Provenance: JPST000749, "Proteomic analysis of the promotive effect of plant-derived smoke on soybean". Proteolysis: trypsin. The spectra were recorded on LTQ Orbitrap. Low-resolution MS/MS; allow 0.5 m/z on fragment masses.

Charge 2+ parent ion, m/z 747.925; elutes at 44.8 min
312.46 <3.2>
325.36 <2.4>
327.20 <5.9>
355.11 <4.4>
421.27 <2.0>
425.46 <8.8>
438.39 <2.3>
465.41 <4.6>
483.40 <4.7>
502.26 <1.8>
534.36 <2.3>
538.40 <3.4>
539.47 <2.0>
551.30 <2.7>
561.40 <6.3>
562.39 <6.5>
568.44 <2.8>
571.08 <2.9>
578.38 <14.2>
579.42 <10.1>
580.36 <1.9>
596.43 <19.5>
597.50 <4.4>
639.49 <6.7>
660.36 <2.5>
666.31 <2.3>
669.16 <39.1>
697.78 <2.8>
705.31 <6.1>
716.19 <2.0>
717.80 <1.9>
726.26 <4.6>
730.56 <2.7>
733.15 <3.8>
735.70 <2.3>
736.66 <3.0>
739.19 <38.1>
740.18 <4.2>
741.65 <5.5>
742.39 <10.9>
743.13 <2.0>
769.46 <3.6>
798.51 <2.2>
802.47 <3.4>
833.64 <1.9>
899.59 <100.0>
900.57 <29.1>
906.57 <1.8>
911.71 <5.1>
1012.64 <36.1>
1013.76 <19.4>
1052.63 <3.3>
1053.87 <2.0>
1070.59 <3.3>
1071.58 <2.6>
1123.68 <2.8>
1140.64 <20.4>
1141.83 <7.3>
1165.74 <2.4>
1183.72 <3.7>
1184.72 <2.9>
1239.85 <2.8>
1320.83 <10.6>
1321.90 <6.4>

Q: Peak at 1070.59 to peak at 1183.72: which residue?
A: Difference 113.13, in line with leucine or isoleucine (L/I) (residue mass 113.08).

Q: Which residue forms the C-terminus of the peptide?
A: Arginine (R)

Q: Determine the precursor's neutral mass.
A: Using (m/z − 1.00728) × 2, the mass is 1493.835 Da.

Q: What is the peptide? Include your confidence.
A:
* TGPVQLPYTLLHR, probability 99%

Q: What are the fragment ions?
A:
y7: 899.59
y11 2+: 669.16
p-H2O 2+: 739.19
y8: 1012.64
y7 isotope: 900.57
y9: 1140.64
b6: 596.43
y8 isotope: 1013.76
b6-H2O: 578.38
b12: 1320.83
y3: 425.46
y9 isotope: 1141.83
y5: 639.49
b12 isotope: 1321.90
a4: 327.20
b5: 483.40
b5-H2O: 465.41
b6 isotope: 597.50
b11: 1183.72
y4: 538.40
y6: 802.47
b10-H2O: 1052.63
b10: 1070.59
b11 isotope: 1184.72
y9 2+: 571.08
y9-NH3: 1123.68
y10: 1239.85
a6: 568.44
b10 isotope: 1071.58
b11-H2O: 1165.74

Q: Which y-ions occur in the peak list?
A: y3, y4, y5, y6, y7, y8, y9, y10 and y11.

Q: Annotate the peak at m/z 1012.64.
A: Ion: y8. m/z: 1012.64. Corresponds to the last 8 residues (LPYTLLHR), charge 1+.